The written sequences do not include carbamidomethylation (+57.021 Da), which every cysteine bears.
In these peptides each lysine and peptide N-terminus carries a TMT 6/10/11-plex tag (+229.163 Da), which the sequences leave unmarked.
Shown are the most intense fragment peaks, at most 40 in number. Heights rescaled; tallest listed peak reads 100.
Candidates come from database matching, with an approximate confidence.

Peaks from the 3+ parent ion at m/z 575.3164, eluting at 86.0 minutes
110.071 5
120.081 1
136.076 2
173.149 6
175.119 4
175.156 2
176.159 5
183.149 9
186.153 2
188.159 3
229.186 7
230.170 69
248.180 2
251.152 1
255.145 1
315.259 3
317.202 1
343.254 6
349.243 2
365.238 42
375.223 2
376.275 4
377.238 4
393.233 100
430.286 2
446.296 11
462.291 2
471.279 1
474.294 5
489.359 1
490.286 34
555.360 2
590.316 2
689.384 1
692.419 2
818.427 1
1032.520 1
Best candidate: SICVEVDHGLLPR
Confidence in the match: 90%
Mods: only the fixed ones | Neutral mass: 1722.927 Da | Order not shown by the fragments: V6-D7, G9-P12
Labelled peaks: 230.170 tag ion, 110.071 imm. H, 175.119 y1, 590.316 b3, 555.360 y5, 692.419 y6, 430.286 b2, 818.427 b5, 689.384 b4, 317.202 b1, 255.145 y2-NH3, 1032.520 b7

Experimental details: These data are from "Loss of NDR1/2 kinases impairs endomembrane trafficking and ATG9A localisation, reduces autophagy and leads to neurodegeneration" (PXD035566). The sample comes from Mus musculus. Conditions of this sample: strain: C57BL/6J background; material: hippocampus; time: postnatal day 20; extract: total proteome (phospho-enrichment flow-through), high-pH reversed-phase fraction; tmt mix: 5 control and 5 Ndr1/2 double knockout hippocampi; fraction: high-pH fraction 4. The proteins underwent trypsin digestion. Run on Orbitrap Eclipse, fragmented with HCD.